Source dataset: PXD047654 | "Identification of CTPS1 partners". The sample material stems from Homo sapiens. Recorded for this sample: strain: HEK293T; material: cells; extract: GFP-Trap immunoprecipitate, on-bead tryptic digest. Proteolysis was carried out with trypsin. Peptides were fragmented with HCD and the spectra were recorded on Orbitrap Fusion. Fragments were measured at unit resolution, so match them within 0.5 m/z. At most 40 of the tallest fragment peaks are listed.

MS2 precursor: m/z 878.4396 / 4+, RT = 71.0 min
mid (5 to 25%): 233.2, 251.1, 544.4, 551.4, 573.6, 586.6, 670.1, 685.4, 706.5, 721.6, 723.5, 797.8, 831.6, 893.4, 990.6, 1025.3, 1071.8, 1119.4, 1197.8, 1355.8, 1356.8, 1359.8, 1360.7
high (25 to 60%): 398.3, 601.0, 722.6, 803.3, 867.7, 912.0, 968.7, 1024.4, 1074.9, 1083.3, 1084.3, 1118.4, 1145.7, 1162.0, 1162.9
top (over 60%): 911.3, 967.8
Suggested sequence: QTAEESGITNSASSTLLSEYNVTNNSVALRTPR (confidence 90%)
Monoisotopic mass: 3509.7234 Da | Precursor error: +1.7 ppm | Explained intensity: 39% | Bonds covered: 8 of 32 | Neutral mass: 3509.729 Da | Stretches of unproven order: Q1-A12, N21-R33
Fragment assignments: y13 2+ (721.6) | y14 2+ (803.3) | y15 2+ (867.7) | y16 2+ (911.3) | y17 2+ (967.8) | y18 2+ (1024.4) | y19 2+ (1074.9) | y21 2+ (1162.0) | b7-H2O (685.4) | b11 or y20 2+ (1118.4)